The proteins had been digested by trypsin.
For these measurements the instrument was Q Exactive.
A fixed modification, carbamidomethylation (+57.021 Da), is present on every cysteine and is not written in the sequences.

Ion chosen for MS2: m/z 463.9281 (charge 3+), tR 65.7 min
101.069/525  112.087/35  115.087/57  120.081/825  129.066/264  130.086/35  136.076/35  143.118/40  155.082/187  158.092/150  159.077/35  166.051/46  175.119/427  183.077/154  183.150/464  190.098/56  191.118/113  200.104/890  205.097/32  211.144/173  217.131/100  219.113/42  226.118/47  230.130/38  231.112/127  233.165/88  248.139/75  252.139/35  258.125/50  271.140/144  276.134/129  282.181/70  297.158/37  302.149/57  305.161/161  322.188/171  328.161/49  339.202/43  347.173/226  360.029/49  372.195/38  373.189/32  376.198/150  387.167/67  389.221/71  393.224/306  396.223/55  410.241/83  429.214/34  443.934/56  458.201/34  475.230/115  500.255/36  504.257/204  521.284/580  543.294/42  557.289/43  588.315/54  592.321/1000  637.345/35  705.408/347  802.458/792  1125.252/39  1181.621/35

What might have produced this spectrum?
GAAQFLPLAQAFR
Match probability: 99%

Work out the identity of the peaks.
175.119 = y1, 322.188 = y2, 393.224 = y3, 521.284 = y4, 592.321 = y5, 705.408 = y6, 802.458 = y7, 129.066 = b2, 200.104 = b3, 328.161 = b4, 475.230 = b5, 588.315 = b6, 158.092 = y1-17, 305.161 = y2-17, 376.198 = y3-17, 504.257 = y4-17, 458.201 = b5-17, 101.069 = a2, 183.150 = internal-LP-28, 191.118 = internal-AF-28, 211.144 = internal-LP, 219.113 = internal-AF, 248.139 = internal-QF-28, 271.140 = internal-AAQ, 276.134 = internal-QF, 282.181 = internal-PLA, 347.173 = internal-AQF, 389.221 = internal-QFL, 410.241 = internal-PLAQ, 112.087 = imm(R-17), 120.081 = imm(F)

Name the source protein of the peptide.
Uncharacterized protein (HMPREF9195_02279, A0AA87TE37, Treponema medium), residues 80 to 92.

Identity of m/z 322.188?
The peak at m/z 322.188 is y2: the last 2 residues (FR), charge 1+.

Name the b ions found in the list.
b2, b3, b4, b5 and b6.